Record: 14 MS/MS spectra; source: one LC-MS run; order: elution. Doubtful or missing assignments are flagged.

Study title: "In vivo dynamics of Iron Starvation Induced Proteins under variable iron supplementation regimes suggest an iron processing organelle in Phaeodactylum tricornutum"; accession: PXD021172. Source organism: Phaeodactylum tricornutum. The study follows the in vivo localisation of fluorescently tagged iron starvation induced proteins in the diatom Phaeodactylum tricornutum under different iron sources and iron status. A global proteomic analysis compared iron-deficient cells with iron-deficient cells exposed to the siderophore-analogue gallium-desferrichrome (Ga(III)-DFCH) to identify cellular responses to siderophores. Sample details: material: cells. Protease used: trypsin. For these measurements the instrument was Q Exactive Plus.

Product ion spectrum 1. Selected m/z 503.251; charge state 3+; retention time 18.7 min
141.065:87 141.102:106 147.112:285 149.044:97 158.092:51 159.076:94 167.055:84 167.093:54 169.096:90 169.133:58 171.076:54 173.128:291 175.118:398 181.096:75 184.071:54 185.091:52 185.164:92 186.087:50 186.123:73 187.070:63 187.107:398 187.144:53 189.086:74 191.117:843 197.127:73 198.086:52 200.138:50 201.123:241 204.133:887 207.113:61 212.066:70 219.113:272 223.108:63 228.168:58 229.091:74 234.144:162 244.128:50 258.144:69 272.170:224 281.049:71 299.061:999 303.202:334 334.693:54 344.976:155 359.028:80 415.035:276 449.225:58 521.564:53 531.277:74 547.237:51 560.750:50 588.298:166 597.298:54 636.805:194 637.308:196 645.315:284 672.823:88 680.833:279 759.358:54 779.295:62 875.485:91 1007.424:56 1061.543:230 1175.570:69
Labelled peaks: y1 at 204.133, y2 at 303.202, y7 at 875.485, y9 at 1061.543, y9^2 at 531.277, y10 at 1175.570, y10^2 at 588.298, y11^2 at 645.315, y12^2 at 680.833, b2 at 219.113, y1-18 at 186.123, y1-17 at 187.107, y11-17^2 at 636.805, a2 at 191.117, int(AN-28) at 158.092, int(GE-28) at 159.076, int(SL-28) at 173.128, int(AN) at 186.087, int(GE) at 187.070, int(SL) at 201.123, int(NN) at 229.091, int(DK) at 244.128, int(KE) at 258.144, y11-17^2 13C at 637.308
First choice: FANNGEDKESLVK[Carbamidomethyl], unlikely; alternatively FANNGED[Carbamidomethyl]KESLVK, unlikely; alternatively FANNGEDKE[Carbamidomethyl]SLVK, unlikely

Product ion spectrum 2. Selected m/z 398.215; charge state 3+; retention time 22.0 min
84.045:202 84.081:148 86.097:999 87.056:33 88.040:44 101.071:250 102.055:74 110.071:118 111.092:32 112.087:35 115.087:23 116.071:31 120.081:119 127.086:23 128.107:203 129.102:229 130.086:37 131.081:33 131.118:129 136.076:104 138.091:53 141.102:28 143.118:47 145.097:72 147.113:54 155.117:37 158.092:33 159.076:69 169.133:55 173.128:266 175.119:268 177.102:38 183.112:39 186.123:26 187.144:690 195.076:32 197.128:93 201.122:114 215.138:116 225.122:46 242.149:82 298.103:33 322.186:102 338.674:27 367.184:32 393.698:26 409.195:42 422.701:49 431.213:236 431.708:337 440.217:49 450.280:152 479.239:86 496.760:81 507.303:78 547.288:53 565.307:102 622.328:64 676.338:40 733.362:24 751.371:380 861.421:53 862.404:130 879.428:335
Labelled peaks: y1 at 175.119, y2 at 322.186, y3 at 450.280, y4 at 565.307, y5 at 751.371, y6 at 879.428, y6^2 at 440.217, y7^2 at 496.760, y8^2 at 547.288, b2 at 201.122, y1-17 at 158.092, y5-18 at 733.362, y5-18^2 at 367.184, y6-18 at 861.421, y6-17 at 862.404, y6-18^2 at 431.213, y6-17^2 at 431.708, b2-18 at 183.112, a2 at 173.128, int(TL-28) at 187.144, int(TL-18) at 197.128, int(TL) at 215.138, int(LQ) at 242.149, Q-17 immonium at 84.045, K-17 immonium at 84.081, L/I immonium at 86.097, D immonium at 88.040, Q immonium at 101.071, R-17 immonium at 112.087, F immonium at 120.081
First choice: VTLQE[Carbamidomethyl]DKFR, unlikely; alternatively VTLQED[Carbamidomethyl]KFR, unlikely; alternatively VTLQEDK[Carbamidomethyl]FR, unlikely

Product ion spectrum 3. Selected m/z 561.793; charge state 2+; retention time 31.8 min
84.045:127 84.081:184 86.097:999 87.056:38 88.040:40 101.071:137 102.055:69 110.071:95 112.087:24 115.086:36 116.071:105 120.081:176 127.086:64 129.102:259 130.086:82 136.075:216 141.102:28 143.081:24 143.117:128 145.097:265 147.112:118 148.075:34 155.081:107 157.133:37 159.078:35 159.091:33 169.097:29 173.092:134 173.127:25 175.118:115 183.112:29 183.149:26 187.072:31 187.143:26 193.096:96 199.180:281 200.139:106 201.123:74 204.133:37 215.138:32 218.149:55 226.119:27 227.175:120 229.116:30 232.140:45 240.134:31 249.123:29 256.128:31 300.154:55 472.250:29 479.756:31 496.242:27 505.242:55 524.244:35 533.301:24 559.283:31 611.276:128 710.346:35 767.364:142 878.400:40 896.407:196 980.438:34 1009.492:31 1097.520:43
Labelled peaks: y1 at 175.118, y3 at 524.244, y4 at 611.276, y5 at 710.346, y6 at 767.364, y7 at 896.407, y8 at 1009.492, b2 at 227.175, y7-18 at 878.400, y8-18^2 at 496.242, a2 at 199.180, int(EG-28) at 159.078, int(EG) at 187.072, int(LEG) at 300.154, E-18 immonium at 84.045, L/I immonium at 86.097, E immonium at 102.055, R-17 immonium at 112.087, Y immonium at 136.075
First choice: LLEGVSYE[Carbamidomethyl]R, likely

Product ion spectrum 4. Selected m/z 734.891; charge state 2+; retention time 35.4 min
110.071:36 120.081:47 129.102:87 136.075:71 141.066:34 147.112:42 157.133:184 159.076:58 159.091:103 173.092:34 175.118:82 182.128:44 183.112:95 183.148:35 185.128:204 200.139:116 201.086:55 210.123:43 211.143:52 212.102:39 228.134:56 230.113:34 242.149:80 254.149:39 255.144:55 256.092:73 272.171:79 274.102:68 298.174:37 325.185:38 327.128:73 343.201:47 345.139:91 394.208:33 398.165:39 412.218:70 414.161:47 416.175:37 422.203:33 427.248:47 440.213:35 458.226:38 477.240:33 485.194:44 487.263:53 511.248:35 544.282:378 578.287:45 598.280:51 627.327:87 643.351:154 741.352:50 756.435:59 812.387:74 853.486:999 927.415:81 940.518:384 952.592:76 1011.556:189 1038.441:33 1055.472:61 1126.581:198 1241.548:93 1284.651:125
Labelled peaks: y1 at 175.118, y2 at 272.171, y5 at 487.263, y6 at 544.282, y7 at 643.351, y8 at 756.435, y9 at 853.486, y9^2 at 427.248, y10 at 940.518, y11 at 1011.556, y14 at 1284.651, b2 at 185.128, b3 at 242.149, b4 at 343.201, b5 at 458.226, b13 at 1126.581, y2-17 at 255.144, b4-18 at 325.185, b5-18 at 440.213, b6-18 at 511.248, b7-18 at 598.280, a2 at 157.133, int(GT-18) at 141.066, int(GT) at 159.076, int(PL-28) at 183.148, int(PL) at 211.143, int(AGT-18) at 212.102, int(AGT) at 230.113, int(GTD-18) at 256.092, int(GTD) at 274.102, int(SPL) at 298.174, int(AGTD) at 345.139
First choice: LAGTDASPLVGGSAPR, likely

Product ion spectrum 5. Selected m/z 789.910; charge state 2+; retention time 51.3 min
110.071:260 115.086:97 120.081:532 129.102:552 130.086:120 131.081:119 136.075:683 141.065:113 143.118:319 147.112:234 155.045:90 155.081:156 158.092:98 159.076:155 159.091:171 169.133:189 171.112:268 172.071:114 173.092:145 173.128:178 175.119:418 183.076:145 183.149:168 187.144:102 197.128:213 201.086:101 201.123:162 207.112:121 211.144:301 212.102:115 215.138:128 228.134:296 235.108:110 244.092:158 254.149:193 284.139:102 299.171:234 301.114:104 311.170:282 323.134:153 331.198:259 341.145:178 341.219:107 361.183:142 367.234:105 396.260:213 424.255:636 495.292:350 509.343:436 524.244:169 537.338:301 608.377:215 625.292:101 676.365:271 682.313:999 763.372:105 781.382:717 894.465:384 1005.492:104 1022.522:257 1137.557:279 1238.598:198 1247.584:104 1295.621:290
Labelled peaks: y1 at 175.119, y3 at 361.183, y4 at 524.244, y5 at 625.292, y6 at 682.313, y7 at 781.382, y8 at 894.465, y9 at 1022.522, y10 at 1137.557, y11 at 1238.598, y12 at 1295.621, b2 at 171.112, b4 at 341.219, y1-17 at 158.092, y7-18 at 763.372, y9-17 at 1005.492, b5-18 at 424.255, a2 at 143.118, int(GT-28) at 131.081, int(GT-18) at 141.065, int(GT) at 159.076, int(GLG) at 228.134, int(DQ) at 244.092, Y immonium at 136.075
First choice: LGLGTDQLVGTYGER, confident
Monoisotopic mass: 1577.8049 Da
Backbone bonds with an ion: 12 of 14
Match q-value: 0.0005
Protein's organism: Phaeodactylum tricornutum
Order not shown by the fragments: L1-G2, G13-E14

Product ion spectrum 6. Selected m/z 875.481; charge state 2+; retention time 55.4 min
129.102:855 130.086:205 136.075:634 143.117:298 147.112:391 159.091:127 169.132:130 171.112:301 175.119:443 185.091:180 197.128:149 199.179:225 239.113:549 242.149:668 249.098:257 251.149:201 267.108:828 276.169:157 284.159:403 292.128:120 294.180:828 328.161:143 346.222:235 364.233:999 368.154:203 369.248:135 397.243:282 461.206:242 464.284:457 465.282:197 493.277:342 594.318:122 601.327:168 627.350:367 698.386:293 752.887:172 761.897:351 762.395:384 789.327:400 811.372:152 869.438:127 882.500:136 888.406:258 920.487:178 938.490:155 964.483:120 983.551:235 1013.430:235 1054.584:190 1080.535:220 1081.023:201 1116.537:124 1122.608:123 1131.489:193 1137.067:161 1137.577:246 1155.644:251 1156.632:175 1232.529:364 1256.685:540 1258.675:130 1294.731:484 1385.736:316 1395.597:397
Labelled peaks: y1 at 147.112, y2 at 294.180, y4 at 464.284, y5 at 627.350, y6 at 698.386, y8 at 882.500, y9 at 983.551, y10 at 1054.584, y11 at 1155.644, y12 at 1256.685, y13 at 1385.736, y14^2 at 761.897, b3 at 364.233, b4 at 493.277, b5 at 594.318, b9 at 938.490, b11 at 1122.608, y1-18 at 129.102, y1-17 at 130.086, y2-18 at 276.169, y14-18^2 at 752.887, b3-18 at 346.222, b9-18 at 920.487, a2 at 199.179, a4 at 465.282, int(GI-28) at 143.117, int(GI) at 171.112, int(HE-28) at 239.113, int(HE-18) at 249.098, int(LH) at 251.149, int(HE) at 267.108, int(AYG) at 292.128, int(HET) at 368.154, Y immonium at 136.075, y14^2 13C at 762.395
First choice: LLHETTATALAYGIFK via the M+1 peak, confident
Monoisotopic mass: 1747.9509 Da
Backbone bonds with an ion: 13 of 15
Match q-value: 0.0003
Protein's organism: Phaeodactylum tricornutum
Order not shown by the fragments: G13-I14

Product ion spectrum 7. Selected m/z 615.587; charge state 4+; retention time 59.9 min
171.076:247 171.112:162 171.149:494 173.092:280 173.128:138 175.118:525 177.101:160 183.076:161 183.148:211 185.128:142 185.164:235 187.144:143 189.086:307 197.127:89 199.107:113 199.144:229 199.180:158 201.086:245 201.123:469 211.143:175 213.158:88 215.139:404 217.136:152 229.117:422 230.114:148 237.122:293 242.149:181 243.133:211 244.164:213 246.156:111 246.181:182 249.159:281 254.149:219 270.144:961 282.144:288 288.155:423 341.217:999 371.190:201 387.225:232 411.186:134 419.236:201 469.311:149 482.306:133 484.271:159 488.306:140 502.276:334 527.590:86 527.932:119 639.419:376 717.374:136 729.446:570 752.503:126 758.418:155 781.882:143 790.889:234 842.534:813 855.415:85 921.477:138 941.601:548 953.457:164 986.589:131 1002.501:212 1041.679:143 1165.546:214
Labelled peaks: y2 at 244.164, y3 at 341.217, y3^2 at 171.112, y4 at 469.311, y6 at 639.419, y7 at 752.503, b2 at 201.086, b2-18 at 183.076, b3-18 at 282.144, b4-18 at 411.186, a2 at 173.092
First choice: EAVELPLAHPELYEDIGIKPPK via the M+1 peak, probable
Monoisotopic mass: 2457.3155 Da
Backbone bonds with an ion: 6 of 21
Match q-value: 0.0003
Protein's organism: Phaeodactylum tricornutum
Order not shown by the fragments: E1-A2, V3-D15, G17-I18, P21-K22

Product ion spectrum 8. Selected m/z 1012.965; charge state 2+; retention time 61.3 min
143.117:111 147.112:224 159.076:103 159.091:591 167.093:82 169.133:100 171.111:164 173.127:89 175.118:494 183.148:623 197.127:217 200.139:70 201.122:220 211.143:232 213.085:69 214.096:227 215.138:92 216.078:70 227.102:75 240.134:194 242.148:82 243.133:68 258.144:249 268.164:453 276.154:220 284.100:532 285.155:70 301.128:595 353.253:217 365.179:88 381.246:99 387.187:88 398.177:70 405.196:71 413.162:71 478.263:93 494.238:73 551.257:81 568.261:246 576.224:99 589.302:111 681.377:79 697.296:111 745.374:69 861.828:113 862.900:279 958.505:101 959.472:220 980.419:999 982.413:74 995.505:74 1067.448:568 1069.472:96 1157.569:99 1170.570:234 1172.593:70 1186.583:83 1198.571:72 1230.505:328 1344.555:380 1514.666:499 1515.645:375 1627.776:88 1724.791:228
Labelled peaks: y1 at 147.112, y2 at 276.154, y3 at 405.196, y4 at 568.261, y5 at 697.296, y7 at 980.419, y8 at 1067.448, y9 at 1230.505, y10 at 1344.555, y12 at 1514.666, y14 at 1724.791, y14^2 at 862.900, b2 at 301.128, b3 at 398.177, b6 at 681.377, y2-18 at 258.144, y3-18 at 387.187, b2-17 at 284.100, b4-17 at 494.238, b5-17 at 551.257, int(LG-28) at 143.117, int(LG) at 171.111, int(PL-28) at 183.148, int(PL) at 211.143, int(PLG) at 268.164, int(GLN) at 285.155, int(PLGL) at 381.246, int(PE[Carbamidomethyl]E) at 413.162, int(PE[Carbamidomethyl]EY) at 576.224, W immonium at 159.091
First choice: WNPLGLNYSPE[Carbamidomethyl]EYEEK, likely; alternatively WNPLGLNYSPEE[Carbamidomethyl]YEEK, unlikely

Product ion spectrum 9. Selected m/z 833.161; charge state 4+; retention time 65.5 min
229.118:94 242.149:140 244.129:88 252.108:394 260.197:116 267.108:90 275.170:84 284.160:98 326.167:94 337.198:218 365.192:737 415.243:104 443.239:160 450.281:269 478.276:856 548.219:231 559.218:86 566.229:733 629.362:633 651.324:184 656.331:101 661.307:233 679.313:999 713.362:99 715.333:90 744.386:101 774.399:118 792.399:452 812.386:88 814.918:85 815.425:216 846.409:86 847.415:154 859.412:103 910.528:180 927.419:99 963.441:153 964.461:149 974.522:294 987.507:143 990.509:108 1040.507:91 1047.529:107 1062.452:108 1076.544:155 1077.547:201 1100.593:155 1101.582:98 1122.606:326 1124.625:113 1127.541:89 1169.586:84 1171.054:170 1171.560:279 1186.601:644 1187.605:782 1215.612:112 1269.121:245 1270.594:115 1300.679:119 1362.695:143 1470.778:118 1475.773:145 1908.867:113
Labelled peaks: y2 at 275.170, y5 at 629.362, y6 at 744.386, y7 at 859.412, y8 at 987.507, y9 at 1100.593, y10 at 1215.612, y11 at 1362.695, y12 at 1475.773, y17^2 at 1047.529, y18^2 at 1127.541, y19^2 at 1171.054, y21^2 at 1269.121, y21^3 at 846.409, b2 at 267.108, b6 at 566.229, b7 at 679.313, b8 at 792.399, b17^2 at 927.419, b21^2 at 1171.560, b6-18 at 548.219, b7-18 at 661.307, b8-18 at 774.399, a7 at 651.324, int(HGG) at 252.108, int(PVS) at 284.160, int(PVSC[Carbamidomethyl]D) at 559.218
First choice: EHGGGQILPVSC[Carbamidomethyl]DFEQVLFDLKDDPEKQK via the M+1 peak, confident
Monoisotopic mass: 3327.6082 Da
Backbone bonds with an ion: 16 of 28
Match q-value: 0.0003
Protein's organism: Phaeodactylum tricornutum
Order not shown by the fragments: E1-H2, G3-Q6, P9-V10, D13-V17, P25-K27, Q28-K29

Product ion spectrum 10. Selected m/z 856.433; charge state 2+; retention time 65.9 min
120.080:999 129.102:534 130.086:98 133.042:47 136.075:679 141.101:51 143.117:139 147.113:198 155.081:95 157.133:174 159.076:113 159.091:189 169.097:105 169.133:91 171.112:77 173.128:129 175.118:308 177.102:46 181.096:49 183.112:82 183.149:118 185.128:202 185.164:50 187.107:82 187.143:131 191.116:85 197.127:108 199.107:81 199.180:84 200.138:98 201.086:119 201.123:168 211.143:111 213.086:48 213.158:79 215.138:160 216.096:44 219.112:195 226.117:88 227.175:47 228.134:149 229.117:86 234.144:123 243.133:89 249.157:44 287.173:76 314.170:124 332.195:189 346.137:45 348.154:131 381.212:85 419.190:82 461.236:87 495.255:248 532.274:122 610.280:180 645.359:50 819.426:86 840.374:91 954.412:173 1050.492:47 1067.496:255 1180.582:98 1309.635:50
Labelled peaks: y1 at 147.113, y2 at 234.144, y3 at 381.212, y4 at 495.255, y5 at 610.280, y7 at 840.374, y8 at 954.412, y9 at 1067.496, y10 at 1180.582, y11 at 1309.635, b2 at 185.128, b3 at 332.195, b5 at 532.274, b6 at 645.359, y1-18 at 129.102, y1-17 at 130.086, a2 at 157.133, int(AEI) at 314.170, int(FAE) at 348.154, int(AFAE) at 419.190, int(FAEI) at 461.236, F immonium at 120.080
First choice: LAFAEILNTEN[Deamidated]NFSK, probable
Monoisotopic mass: 1710.8465 Da
Backbone bonds with an ion: 12 of 14
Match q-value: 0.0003
Protein's organism: Phaeodactylum tricornutum
Order not shown by the fragments: L1-A2, T9-E10

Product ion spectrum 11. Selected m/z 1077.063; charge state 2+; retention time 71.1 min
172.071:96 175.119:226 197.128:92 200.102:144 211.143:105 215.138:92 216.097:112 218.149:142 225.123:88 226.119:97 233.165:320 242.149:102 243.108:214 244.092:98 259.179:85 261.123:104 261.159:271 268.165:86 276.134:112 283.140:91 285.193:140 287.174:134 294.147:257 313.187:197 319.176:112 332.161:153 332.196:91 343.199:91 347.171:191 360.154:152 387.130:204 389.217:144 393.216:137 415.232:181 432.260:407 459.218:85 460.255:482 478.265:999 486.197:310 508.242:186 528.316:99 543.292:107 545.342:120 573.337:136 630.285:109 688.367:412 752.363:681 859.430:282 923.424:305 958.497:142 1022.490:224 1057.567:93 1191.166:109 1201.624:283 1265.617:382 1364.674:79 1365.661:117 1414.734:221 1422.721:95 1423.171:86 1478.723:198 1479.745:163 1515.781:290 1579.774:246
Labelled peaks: y2 at 294.147, y3 at 393.216, y4 at 508.242, y6 at 752.363, y8 at 923.424, y9 at 1022.490, y12 at 1265.617, y13 at 1364.674, y15 at 1478.723, y16 at 1579.774, b2 at 261.159, b3 at 332.196, b4 at 389.217, b5 at 460.255, b6 at 573.337, y6-64 at 688.367, y8-64 at 859.430, y9-64 at 958.497, y10-64 at 1057.567, y12-64 at 1201.624, y15-64 at 1414.734, y16-64 at 1515.781, a2 at 233.165, a5 at 432.260, a6 at 545.342, int(AGA) at 200.102, int(TGG) at 216.097, int(LAG) at 242.149, int(LAGA) at 313.187, int(GAIT) at 343.199, int(PFD) at 360.154
First choice: FLAGAITGGVGSVVGNPFDVM[Oxidation]K via the M+1 peak, confident
Monoisotopic mass: 2151.1034 Da
Backbone bonds with an ion: 14 of 21
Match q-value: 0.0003
Protein's organism: Phaeodactylum tricornutum
Order not shown by the fragments: F1-L2, G11-V13, G15-N16, P17-F18, M21-K22

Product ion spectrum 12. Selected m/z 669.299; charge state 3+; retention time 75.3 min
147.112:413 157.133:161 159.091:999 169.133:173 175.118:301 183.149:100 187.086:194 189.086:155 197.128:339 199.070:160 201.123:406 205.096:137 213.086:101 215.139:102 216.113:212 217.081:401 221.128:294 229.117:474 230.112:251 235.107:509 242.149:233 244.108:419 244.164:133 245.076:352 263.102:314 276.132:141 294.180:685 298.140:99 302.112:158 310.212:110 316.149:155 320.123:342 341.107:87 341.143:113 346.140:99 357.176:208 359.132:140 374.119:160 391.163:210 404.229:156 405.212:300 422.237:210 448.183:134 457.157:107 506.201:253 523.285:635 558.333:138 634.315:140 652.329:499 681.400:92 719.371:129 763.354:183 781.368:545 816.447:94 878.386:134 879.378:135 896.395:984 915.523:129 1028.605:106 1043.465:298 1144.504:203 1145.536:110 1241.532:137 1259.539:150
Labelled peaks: y1 at 147.112, y2 at 294.180, y3 at 422.237, y4 at 523.285, y5 at 652.329, y6 at 781.368, y7 at 896.395, y8 at 1043.465, y9 at 1144.504, y10 at 1259.539, b3 at 242.149, b4 at 357.176, y3-18 at 404.229, y3-17 at 405.212, y5-18 at 634.315, y6-18 at 763.354, y7-18 at 878.386, y7-17 at 879.378, y10-18 at 1241.532, int(DT-28) at 189.086, int(DT-18) at 199.070, int(ID-28) at 201.123, int(FG) at 205.096, int(GW-28) at 216.113, int(DT) at 217.081, int(ID) at 229.117, int(TQ) at 230.112, int(DF-28) at 235.107, int(GW) at 244.108, int(DE) at 245.076, int(DF) at 263.102, int(QF) at 276.132, int(WD) at 302.112, int(DFG) at 320.123, int(GWD) at 359.132, int(DEE) at 374.119, int(DFGW) at 506.201, W immonium at 159.091
First choice: GAIDFGWDTFDEETQFK, confident
Monoisotopic mass: 2004.8741 Da
Backbone bonds with an ion: 12 of 16
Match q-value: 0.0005
Order not shown by the fragments: G1-I3, F5-W7

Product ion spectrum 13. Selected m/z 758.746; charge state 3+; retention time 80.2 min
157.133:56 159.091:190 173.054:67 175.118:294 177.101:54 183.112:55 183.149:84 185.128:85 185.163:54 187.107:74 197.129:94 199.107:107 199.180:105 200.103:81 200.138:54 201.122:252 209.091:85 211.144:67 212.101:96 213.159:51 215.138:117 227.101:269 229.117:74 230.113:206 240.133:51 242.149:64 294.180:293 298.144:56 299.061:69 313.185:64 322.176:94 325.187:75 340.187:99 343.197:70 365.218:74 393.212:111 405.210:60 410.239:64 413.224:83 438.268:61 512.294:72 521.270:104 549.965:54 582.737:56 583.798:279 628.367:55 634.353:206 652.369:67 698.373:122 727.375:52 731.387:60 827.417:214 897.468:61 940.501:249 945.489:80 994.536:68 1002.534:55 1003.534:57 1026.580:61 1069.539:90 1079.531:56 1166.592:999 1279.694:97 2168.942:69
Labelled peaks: y1 at 175.118, y3 at 413.224, y4 at 512.294, y5 at 698.373, y6 at 827.417, y7 at 940.501, y8 at 1069.539, y9 at 1166.592, y9^2 at 583.798, y10 at 1279.694, b2 at 227.101, b3 at 340.187, b6 at 652.369, y6-18^2 at 405.210, b2-18 at 209.091, b3-18 at 322.176, b4-18 at 393.212, b5-18 at 521.270, b6-18 at 634.353, a2 at 199.107, int(LA-28) at 157.133, int(PL-28) at 183.149, int(LA) at 185.128, int(LT-18) at 197.129, int(AQ) at 200.103, int(PL) at 211.144, int(TQ-18) at 212.101, int(LT) at 215.138, int(TQ) at 230.113, int(QL) at 242.149, int(LAQ) at 313.185, int(LTQ-18) at 325.187, int(LTQ) at 343.197, int(PLAQ) at 410.239, W immonium at 159.091
First choice: EPLAQLLTQLPEIEWVHTR via the M+1 peak, probable; alternatively EPLAQLLTQ[Deamidated]LPEIEWVHTR, unlikely
Monoisotopic mass: 2272.2216 Da
Backbone bonds with an ion: 12 of 18
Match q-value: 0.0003
Protein's organism: Phaeodactylum tricornutum
Order not shown by the fragments: E1-P2, A4-L6, L7-Q9, H17-T18

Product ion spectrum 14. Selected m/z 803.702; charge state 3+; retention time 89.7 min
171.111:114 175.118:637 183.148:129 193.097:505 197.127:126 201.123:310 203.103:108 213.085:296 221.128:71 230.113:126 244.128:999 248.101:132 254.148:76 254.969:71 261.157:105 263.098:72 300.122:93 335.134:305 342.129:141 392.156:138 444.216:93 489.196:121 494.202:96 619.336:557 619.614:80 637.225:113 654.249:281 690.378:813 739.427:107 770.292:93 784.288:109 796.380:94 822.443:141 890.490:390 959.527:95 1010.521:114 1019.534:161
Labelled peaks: y1 at 175.118, y5 at 619.336, y6 at 690.378, y8 at 890.490, y9 at 1019.534, b2 at 335.134, b3 at 392.156, b5 at 654.249, y14-17^2 at 796.380, b5-17 at 637.225, b6-17 at 784.288, a1 at 193.097, int(SL) at 201.123, int(TT) at 203.103, int(PD) at 213.085, int(PDE) at 342.129, int(FPDE) at 489.196
First choice: [Carbamidomethyl]-YNGFDFPDEFTESLATTLER, unlikely